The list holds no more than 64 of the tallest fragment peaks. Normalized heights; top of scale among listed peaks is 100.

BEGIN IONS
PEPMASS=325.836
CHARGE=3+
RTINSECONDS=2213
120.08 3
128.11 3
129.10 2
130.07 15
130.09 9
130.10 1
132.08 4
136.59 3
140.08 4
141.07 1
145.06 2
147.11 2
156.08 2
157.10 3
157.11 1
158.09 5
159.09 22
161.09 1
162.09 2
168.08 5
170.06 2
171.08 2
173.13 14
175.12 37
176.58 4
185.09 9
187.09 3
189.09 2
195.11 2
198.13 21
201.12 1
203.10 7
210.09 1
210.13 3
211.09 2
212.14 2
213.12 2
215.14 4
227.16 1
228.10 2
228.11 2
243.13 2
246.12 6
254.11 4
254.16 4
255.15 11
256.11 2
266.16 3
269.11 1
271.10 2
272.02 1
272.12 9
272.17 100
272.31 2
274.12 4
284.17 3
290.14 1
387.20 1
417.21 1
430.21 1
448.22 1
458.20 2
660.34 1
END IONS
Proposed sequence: TTSWLDPR
Chance of being right: 0.95
Calculated monoisotopic mass: 974.4821 Da
Intensity explained: 61%
Bonds covered: 5 of 7
Neutral mass: 974.486 Da
Order not shown by the fragments: W4-L5
Explained peaks:
175.12	y1
272.17	y2
136.59	y2^2+
387.20	y3
203.10	b2
290.14	b3
157.11	y1-18
158.09	y1-17
254.16	y2-18
255.15	y2-17
185.09	b2-18
272.12	b3-18
458.20	b4-18
161.09	TS-28 internal
171.08	TS-18 internal
189.09	TS internal
246.12	SW-28 internal
256.11	SW-18 internal
274.12	SW internal
159.09	imm W

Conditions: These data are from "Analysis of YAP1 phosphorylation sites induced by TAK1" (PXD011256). Species: Homo sapiens. Sample conditions: strain: HEK293T; material: cells; genotype: Flag-YAP with HA-TAK1 overexpression; extract: anti-Flag immunoprecipitate (YAP). Proteolytic enzyme: trypsin. Fragmentation was carried out by HCD, with LTQ Orbitrap Elite as the instrument.